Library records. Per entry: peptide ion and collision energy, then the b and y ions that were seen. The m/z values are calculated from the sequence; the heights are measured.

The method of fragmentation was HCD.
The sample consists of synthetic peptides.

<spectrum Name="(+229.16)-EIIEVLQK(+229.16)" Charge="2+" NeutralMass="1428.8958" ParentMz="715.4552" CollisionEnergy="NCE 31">
<mz>359.213 376.276 472.297 504.334 585.381 617.418 714.424 716.487 813.492 845.529 926.576 958.613 1054.635 1071.698</mz>
<height>86 72 96 54 71 80 100 67 86 73 46 80 39 62</height>
<annotation>"b1" "y1" "b2" "y2" "b3" "y3" "b4" "y4" "b5" "y5" "b6" "y6" "b7" "y7"</annotation>
</spectrum>

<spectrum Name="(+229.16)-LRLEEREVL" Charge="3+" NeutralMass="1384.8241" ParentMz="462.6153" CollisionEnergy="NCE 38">
<mz>132.102 231.170 250.181 306.723 343.254 371.245 435.766 516.314 522.296 578.338 645.357 774.399 870.525 887.483</mz>
<height>100 24 68 8 52 72 64 28 20 12 76 56 8 40</height>
<annotation>"y1" "y2" "b2^2" "b3^2" "b1" "b4^2" "b5^2" "y4" "y8^2" "b7^2" "y5" "y6" "b5" "y7"</annotation>
</spectrum>

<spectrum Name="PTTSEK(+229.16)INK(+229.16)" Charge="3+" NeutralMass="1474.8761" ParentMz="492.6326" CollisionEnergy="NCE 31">
<mz>199.108 300.155 376.276 437.248 480.834 490.319 545.355 550.811 588.871 603.403 639.395 689.919</mz>
<height>18 2 20 13 19 22 12 2 35 11 100 69</height>
<annotation>"b2" "b3" "y1" "b6^2" "y4^2" "y2" "y5^2" "b8^2" "y6^2" "y3" "y7^2" "y8^2"</annotation>
</spectrum>